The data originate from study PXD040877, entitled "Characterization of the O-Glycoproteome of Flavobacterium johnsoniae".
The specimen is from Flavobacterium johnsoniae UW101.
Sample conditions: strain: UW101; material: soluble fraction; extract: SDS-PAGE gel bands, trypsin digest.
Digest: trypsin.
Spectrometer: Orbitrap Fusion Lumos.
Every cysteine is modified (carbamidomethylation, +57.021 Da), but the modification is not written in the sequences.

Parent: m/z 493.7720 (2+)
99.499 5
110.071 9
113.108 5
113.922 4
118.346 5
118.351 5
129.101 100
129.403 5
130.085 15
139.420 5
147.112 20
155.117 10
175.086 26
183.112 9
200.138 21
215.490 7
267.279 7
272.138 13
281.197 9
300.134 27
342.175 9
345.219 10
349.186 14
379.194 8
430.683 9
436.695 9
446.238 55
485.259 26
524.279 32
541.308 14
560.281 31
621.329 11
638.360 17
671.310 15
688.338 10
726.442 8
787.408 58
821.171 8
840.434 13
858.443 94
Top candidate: KAVQNPW(ox)K
Assignment confidence: fairly high
Modifications: oxidation on W7; Formula: C45H71N13O12; Error: -5.1 ppm; Cleavages seen: 7 of 7; Order not shown by the fragments: none
Ion assignments:
99.499 5 ?
110.071 9 ?
113.108 5 ?
113.922 4 ?
118.346 5 ?
118.351 5 ?
129.101 100 y1-H2O
129.403 5 ?
130.085 15 y1-NH3
139.420 5 ?
147.112 20 y1
155.117 10 ?
175.086 26 ?
183.112 9 b2-NH3
200.138 21 b2
215.490 7 ?
267.279 7 ?
272.138 13 int. PW(ox)-CO
281.197 9 b3-H2O
300.134 27 int. PW(ox)
342.175 9 int. VQN
345.219 10 ?
349.186 14 y2
379.194 8 ?
430.683 9 ?
436.695 9 ?
446.238 55 y3
485.259 26 precursor-NH3^2
524.279 32 b5-NH3
541.308 14 b5
560.281 31 y4
621.329 11 b6-NH3
638.360 17 b6
671.310 15 y5-NH3
688.338 10 y5
726.442 8 ?
787.408 58 y6
821.171 8 ?
840.434 13 b7
858.443 94 y7